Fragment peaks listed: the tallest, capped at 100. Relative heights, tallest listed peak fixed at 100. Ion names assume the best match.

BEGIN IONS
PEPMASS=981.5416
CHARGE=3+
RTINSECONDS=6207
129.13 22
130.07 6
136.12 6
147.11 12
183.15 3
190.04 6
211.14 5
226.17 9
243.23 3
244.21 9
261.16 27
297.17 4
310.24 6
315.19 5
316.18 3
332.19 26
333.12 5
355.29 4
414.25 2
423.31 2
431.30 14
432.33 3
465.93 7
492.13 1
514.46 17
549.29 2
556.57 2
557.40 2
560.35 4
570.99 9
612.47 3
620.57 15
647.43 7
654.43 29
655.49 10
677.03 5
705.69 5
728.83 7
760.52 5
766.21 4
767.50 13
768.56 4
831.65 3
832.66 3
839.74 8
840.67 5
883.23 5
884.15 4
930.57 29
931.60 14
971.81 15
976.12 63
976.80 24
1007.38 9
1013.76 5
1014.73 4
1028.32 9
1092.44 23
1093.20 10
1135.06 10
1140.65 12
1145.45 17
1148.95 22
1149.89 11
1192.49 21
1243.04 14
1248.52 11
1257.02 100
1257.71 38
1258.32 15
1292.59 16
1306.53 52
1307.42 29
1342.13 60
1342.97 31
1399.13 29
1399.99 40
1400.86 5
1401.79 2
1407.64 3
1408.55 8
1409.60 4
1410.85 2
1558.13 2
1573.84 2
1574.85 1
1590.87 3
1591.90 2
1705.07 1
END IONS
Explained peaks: 129.13 -> a_1 or y_1-H2O, 136.12 -> imm Y, 147.11 -> y_1, 243.23 -> y_2-H2O, 244.21 -> y_2-NH3, 261.16 -> y_2, 332.19 -> y_3, 355.29 -> b_3, 414.25 -> y_4-NH3, 431.30 -> y_4, 432.33 -> y_4 isotope, 465.93 -> b_8^2, 514.46 -> b_9^2, 560.35 -> y_5, 570.99 -> b_10^2, 620.57 -> b_11^2, 647.43 -> y_6, 654.43 -> b_6, 655.49 -> b_6 isotope, 677.03 -> b_12^2, 705.69 -> b_13^2, 760.52 -> y_7, 767.50 -> b_7 or y_13^2, 930.57 -> b_8, 931.60 -> b_8 isotope, 1007.38 -> y_18^2, 1028.32 -> b_18^2, 1092.44 -> b_19^2, 1140.65 -> b_10, 1145.45 -> y_20^2, 1148.95 -> b_20^2, 1192.49 -> b_21^2, 1257.02 -> b_22^2, 1306.53 -> b_23^2, 1342.13 -> b_24^2, 1399.13 -> b_25^2, 1573.84 -> y_14-NH3, 1574.85 -> y_14-NH3 isotope, 1590.87 -> y_14, 1591.90 -> y_14 isotope
Interpretation: RVVPSDLYPLVLGFLRDNQLSEVANK
Posterior probability: 99%
Molecular formula: C133H216N36O39
Matched intensity: 58%
Cleavages seen: 16 of 25
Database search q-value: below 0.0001
Protein: Nucleolar and coiled-body phosphoprotein 1 (NOLC1, Q14978)
Residues: 8-33
Protein's organism: Homo sapiens
Precursor neutral mass: 2941.603 Da
Residues whose order the peaks leave open: R1-V3, P4-D6, L7-Y8, F14-N18

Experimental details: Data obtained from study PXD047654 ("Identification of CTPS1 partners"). The sample was prepared from Homo sapiens. The sample: strain: HEK293T; material: cells; extract: GFP-Trap immunoprecipitate, on-bead tryptic digest. Proteins were proteolysed with trypsin. The spectra come from Orbitrap Fusion, and fragmentation was by HCD. Fragment m/z values are accurate only to about 0.5.